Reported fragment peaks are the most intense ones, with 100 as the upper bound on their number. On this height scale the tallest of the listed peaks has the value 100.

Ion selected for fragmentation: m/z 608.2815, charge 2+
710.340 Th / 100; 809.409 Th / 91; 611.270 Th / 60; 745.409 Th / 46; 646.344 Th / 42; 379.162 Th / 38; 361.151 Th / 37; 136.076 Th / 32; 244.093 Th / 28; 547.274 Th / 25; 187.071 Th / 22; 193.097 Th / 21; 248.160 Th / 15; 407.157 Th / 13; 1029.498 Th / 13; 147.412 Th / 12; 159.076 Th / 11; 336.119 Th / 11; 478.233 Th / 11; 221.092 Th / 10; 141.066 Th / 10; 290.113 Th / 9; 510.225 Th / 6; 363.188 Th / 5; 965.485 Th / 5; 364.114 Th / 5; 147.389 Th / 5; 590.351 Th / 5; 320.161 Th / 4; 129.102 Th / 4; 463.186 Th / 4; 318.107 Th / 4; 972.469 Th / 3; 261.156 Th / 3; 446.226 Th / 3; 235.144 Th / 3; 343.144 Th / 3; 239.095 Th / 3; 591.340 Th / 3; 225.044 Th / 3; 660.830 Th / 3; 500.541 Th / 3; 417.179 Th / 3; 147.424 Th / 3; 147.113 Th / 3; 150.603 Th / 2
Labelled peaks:
129.102,y1-H2O
136.076,imm. Y
147.113,y1
159.076,a2
187.071,b2
193.097,internal GY-CO
221.092,internal GY
244.093,b3
248.160,y2
320.161,internal GYV
336.119,internal DGY
363.188,y3
379.162,a4
407.157,b4
446.226,y4-CH4SO
463.186,internal VTM[Oxidation]D
510.225,y4
547.274,y5-CH4SO
611.270,y5
646.344,y6-CH4SO
710.340,y6
745.409,y7-CH4SO
809.409,y7
972.469,y8
1029.498,y9
Potential peptides:
1. ADGYVVTM[Oxidation]DTK: very high, 99%
Elemental formula: C51H82N12O20S | Theoretical neutral mass: 1214.5489 Da | Precursor mass error: -0.4 ppm | Species: Trichoplusia ni | Measured neutral mass: 1214.548 Da

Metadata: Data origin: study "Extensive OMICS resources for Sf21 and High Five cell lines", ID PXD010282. Species listed for the study: Spodoptera frugiperda and Trichoplusia ni. The sample: strain: High Five; material: cells; extract: tryptic peptides, high pH reversed-phase prefractionated; method: MaxQuant Andromeda peak list, HCD FTMS. Cleavage enzyme: trypsin. These are deconvoluted peaks, so an ion of higher charge, the precursor included, can appear at its 1+ m/z.